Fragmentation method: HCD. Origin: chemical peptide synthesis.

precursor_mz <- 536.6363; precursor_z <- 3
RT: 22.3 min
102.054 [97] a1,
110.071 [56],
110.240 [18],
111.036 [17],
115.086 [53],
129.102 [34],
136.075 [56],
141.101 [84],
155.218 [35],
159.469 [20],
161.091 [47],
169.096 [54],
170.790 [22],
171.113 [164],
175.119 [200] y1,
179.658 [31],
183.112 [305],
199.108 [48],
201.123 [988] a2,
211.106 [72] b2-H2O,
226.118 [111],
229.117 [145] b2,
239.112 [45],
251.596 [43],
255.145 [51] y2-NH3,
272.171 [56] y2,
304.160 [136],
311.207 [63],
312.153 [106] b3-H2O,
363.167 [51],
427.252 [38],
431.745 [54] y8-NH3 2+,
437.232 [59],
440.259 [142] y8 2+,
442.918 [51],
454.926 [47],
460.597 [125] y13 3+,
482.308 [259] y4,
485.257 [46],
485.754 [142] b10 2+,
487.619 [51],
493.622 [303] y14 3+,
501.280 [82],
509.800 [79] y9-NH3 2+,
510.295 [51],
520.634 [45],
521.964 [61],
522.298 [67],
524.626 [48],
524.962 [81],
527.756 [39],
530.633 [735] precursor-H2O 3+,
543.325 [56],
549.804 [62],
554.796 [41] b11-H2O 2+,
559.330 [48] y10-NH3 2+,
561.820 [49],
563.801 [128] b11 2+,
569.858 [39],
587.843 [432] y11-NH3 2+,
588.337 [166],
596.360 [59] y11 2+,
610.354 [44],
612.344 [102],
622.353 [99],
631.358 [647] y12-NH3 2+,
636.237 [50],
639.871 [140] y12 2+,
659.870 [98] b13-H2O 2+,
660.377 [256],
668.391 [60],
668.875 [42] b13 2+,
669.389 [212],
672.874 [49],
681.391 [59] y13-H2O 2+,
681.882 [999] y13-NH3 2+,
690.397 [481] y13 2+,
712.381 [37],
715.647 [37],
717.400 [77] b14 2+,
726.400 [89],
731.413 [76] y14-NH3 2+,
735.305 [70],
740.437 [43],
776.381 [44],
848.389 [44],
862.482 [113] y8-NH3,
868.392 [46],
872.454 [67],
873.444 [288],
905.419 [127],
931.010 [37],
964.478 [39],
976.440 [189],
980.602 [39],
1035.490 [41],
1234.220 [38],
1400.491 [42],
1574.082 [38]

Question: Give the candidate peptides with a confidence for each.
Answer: EVTSGVRPGSRPLPR (99%)